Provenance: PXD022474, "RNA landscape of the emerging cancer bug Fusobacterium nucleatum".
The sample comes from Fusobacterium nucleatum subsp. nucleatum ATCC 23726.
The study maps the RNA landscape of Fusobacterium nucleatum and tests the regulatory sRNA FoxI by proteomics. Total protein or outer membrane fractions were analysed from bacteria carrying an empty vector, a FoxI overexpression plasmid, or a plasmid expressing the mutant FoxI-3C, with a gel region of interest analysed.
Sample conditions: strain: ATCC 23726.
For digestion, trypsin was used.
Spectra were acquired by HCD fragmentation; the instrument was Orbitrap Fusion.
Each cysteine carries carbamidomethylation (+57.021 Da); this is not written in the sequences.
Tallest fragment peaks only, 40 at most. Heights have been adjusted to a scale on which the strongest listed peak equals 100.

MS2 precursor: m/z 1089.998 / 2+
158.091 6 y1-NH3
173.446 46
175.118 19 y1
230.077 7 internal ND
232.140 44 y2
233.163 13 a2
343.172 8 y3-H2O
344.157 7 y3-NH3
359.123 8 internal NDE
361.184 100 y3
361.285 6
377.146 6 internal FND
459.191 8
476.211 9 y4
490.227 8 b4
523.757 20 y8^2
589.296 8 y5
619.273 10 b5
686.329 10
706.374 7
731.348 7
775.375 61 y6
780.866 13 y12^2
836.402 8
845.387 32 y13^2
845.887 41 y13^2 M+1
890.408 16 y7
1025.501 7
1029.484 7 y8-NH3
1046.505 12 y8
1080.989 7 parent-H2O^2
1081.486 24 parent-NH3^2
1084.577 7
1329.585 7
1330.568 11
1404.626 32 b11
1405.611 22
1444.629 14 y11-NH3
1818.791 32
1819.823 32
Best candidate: LFNDEVNWDRDWLDEGR [secure]
Formula: C96H135N27O32
Calculated monoisotopic mass: 2177.9766 Da
Matched intensity: 72%
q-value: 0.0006
Taxon: Fusobacterium nucleatum
Stretches of unproven order: L1-D4, V6-D9